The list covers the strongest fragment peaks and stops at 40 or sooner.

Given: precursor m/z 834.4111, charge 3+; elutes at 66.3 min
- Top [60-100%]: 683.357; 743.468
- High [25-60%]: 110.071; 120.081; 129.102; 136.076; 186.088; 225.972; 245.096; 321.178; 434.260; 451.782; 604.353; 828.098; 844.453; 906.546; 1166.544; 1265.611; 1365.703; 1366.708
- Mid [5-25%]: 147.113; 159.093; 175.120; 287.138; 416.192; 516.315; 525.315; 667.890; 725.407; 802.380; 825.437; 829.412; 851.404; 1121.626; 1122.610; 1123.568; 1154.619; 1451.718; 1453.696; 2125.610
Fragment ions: y12++ (683.357); y7+ (743.468); b2+ (186.088); imm F (120.081); imm Y (136.076); y4+ (434.260); y3+ (321.178); y12+ isotope (1366.708); y8+ (906.546); y12+ (1365.703); y1-H2O+ (129.102); int(PM[Oxidation]) (245.096); y10+ (1121.626); int(PGNF) (416.192); b3+ (287.138); y1+ (147.113)
Assignment: NATPGNFVFTSPM[Oxidation]TNYPLVLSSK (90%)
Mods: oxidation on M13
Monoisotopic mass: 2500.2308 Da
Precursor error: -7.7 ppm
Intensity explained: 52%
Backbone bonds with an ion: 9 of 22
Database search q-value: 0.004
Precursor neutral mass: 2500.211 Da
Order not shown by the fragments: N1-A2, P4-S11, P12-M13, T14-N15, P17-V19

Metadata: The sample was taken from Scophthalmus maximus. Experimental condition: material: liver lipid droplets; time: 48 hours post-injection; treatment: PBS injection (control). The digestion used trypsin. Spectra were acquired by HCD fragmentation; the instrument was Q Exactive HF.